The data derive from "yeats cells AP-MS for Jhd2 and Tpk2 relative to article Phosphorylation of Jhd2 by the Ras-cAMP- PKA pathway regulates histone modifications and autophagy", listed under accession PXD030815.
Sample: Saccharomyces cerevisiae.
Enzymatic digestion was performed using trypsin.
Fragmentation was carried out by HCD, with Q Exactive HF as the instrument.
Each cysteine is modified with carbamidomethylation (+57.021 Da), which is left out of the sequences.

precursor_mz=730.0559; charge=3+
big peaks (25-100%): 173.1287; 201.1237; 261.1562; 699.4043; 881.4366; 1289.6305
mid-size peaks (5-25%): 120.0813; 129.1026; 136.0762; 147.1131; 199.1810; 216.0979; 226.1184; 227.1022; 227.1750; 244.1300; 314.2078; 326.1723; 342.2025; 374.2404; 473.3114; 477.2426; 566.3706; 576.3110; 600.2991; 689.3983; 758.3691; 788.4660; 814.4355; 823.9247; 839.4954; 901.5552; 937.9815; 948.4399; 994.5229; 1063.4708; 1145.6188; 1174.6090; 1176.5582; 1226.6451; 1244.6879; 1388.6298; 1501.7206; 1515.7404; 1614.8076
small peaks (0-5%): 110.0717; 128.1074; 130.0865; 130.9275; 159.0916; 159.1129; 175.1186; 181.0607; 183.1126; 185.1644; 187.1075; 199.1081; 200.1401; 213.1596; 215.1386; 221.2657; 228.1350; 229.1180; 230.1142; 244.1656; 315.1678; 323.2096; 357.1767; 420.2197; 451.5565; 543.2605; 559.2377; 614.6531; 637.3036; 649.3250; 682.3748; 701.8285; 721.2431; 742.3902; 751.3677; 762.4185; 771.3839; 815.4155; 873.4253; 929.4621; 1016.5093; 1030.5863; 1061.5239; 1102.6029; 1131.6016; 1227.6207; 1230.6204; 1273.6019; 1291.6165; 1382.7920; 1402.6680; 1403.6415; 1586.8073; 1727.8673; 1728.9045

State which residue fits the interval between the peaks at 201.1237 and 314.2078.
The gap is 113.0841, which matches leucine or isoleucine (L/I), residue mass 113.0841.

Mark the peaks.
147.1131 = y1+, 261.1562 = y2+, 374.2404 = y3+, 473.3114 = y4+, 699.4043 = y6+, 814.4355 = y7+, 929.4621 = y8+, 742.3902 = y13++, 823.9247 = y14++, 881.4366 = y15++, 937.9815 = y16++, 994.5229 = y17++, 201.1237 = b2+, 314.2078 = b3+, 1586.8073 = b14+, 129.1026 = y1-H2O+, 130.0865 = y1-NH3+, 244.1300 = y2-NH3+, 682.3748 = y6-NH3+, 815.4155 = y14-NH3++, 183.1126 = b2-H2O+, 173.1287 = a2+, 185.1644 = int(VL-CO), 199.1081 = int(PE-CO), 199.1810 = int(LL-CO), 200.1401 = int(IN-CO), 213.1596 = int(VL), 227.1022 = int(PE), 227.1750 = int(LL), 228.1350 = int(IN), 229.1180 = int(LD), 326.1723 = int(PEV), 342.2025 = int(LLD), 136.0762 = Imm-Y

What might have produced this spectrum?
TVLLDYTRPISDDPEVINK, 0.99

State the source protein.
Nicotinamidase (PNC1, P53184), residues 183 to 201.

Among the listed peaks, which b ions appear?
b2, b3 and b14.

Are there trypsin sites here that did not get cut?
Zero.